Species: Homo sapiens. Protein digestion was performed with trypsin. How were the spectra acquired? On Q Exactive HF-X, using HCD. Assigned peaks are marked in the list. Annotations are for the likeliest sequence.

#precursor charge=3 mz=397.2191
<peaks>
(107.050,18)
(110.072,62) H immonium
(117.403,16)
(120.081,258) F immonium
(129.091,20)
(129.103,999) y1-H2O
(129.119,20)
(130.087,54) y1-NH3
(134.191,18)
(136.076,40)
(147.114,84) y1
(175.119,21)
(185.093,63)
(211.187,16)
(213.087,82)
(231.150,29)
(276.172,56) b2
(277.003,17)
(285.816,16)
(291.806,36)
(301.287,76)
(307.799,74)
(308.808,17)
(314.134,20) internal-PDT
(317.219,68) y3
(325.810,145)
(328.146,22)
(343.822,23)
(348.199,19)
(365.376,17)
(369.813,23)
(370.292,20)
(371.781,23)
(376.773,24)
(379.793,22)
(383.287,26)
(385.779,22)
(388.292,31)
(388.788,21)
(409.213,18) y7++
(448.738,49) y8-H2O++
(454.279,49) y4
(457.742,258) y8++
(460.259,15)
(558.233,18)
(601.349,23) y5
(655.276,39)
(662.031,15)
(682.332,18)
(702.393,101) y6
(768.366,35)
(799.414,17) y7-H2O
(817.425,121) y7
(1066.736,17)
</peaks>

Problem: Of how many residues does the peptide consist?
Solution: The peptide is 10 residues long.

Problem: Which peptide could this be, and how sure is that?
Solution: FKPDTFHGLK, 99%

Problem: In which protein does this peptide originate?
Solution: Prolargin (PRELP, P51888), residues 212 to 221.

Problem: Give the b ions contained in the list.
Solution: b2.

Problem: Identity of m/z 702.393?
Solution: Peak at m/z 702.393, assigned y6: the last 6 residues (TFHGLK), charge 1+.